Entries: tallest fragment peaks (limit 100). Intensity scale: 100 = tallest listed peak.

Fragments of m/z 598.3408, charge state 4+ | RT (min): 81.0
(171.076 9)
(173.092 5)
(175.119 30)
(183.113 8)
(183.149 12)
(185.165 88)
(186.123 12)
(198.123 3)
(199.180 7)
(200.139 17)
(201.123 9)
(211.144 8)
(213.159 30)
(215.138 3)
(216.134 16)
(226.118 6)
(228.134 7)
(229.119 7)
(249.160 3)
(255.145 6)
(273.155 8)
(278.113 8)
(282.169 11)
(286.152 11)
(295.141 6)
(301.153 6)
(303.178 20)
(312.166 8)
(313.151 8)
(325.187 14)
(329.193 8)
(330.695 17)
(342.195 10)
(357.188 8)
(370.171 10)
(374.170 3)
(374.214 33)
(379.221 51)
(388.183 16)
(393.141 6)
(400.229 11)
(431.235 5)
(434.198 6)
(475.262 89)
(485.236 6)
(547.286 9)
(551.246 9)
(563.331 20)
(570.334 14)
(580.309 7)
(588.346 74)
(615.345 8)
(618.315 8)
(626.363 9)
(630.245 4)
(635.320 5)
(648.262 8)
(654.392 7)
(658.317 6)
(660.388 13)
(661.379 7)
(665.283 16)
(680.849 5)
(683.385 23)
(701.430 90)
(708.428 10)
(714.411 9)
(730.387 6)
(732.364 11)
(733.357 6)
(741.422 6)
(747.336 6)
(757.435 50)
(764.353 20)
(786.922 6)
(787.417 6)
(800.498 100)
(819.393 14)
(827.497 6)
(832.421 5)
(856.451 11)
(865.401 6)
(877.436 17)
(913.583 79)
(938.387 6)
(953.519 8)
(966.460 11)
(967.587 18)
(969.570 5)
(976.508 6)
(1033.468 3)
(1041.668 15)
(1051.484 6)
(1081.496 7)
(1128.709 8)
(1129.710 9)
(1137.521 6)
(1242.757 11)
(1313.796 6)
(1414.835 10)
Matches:
- IVSGKDYNVTANSKLVIITAGAR (very strong, 99%)
Modifications: none | Chemical formula: C105H180N30O33 | Precursor mass error: +0.5 ppm | Intensity explained: 58% | Organism: Homo sapiens
Matched peaks: {"173.092": "internal TA", "175.119": "y1", "183.113": "internal VT-18", "185.165": "a2", "186.123": "internal GK", "198.123": "internal SK-18", "201.123": "internal VT", "213.159": "b2", "215.138": "internal IT", "216.134": "internal SK", "255.145": "internal SGK-18", "273.155": "internal SGK", "278.113": "internal YN", "286.152": "y3-17", "301.153": "internal GKD", "303.178": "y3", "357.188": "y4-17", "374.214": "y4", "388.183": "internal SGKD", "393.141": "internal DYN", "475.262": "y5", "570.334": "y6-18", "588.346": "y6", "701.430": "y7", "730.387": "b14-18^2+", "786.922": "b15-18^2+", "787.417": "b15-17^2+", "800.498": "y8", "877.436": "b8", "913.583": "y9", "953.519": "y18^2+", "976.508": "b9", "1041.668": "y10", "1128.709": "y11", "1129.710": "y11 13C", "1242.757": "y12", "1313.796": "y13", "1414.835": "y14"}

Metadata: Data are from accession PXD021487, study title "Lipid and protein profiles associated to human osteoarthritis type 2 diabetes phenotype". The sample analysed here came from Homo sapiens. Protease used: trypsin. Run on Q Exactive, fragmented with HCD.